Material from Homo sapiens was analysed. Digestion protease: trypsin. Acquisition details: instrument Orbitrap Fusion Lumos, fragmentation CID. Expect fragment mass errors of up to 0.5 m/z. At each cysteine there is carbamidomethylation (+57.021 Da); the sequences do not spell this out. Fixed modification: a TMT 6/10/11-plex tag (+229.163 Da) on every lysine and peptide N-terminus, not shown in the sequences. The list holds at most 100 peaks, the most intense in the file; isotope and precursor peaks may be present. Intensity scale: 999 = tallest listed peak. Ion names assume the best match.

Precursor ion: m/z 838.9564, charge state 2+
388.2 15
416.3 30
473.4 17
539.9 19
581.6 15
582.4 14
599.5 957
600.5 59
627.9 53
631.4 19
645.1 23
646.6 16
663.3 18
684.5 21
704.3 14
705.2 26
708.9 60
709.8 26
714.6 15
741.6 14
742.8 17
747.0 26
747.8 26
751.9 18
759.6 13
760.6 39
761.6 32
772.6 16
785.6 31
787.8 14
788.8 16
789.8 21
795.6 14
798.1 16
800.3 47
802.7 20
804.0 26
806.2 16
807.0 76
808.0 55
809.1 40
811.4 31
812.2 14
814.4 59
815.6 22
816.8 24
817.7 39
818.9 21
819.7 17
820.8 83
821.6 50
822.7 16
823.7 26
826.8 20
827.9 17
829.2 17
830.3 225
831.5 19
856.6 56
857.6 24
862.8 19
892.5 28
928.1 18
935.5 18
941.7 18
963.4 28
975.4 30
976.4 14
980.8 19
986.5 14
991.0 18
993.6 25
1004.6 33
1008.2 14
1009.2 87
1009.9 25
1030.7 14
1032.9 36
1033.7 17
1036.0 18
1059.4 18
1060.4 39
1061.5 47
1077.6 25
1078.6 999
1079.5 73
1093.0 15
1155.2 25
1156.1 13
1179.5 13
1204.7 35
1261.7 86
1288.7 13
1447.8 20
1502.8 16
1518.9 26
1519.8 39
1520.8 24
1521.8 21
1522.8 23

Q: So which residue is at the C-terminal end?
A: It is arginine (R).

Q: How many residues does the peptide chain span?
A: Its length is 13 residues.

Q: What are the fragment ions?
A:
599.5  y5
785.6  y7
856.6  y8
993.6  y9
1204.7  y11
1261.7  y12
416.3  b1
684.5  b4
892.5  b6
963.4  b7
1078.6  b8
1061.5  b8-NH3
830.3  p-H2O^2
600.5  y5+i
857.6  y8+i
1079.5  b8+i

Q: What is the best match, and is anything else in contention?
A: WGPNHAADPIITR (99%)

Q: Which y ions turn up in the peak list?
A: y5, y7, y8, y9, y11 and y12.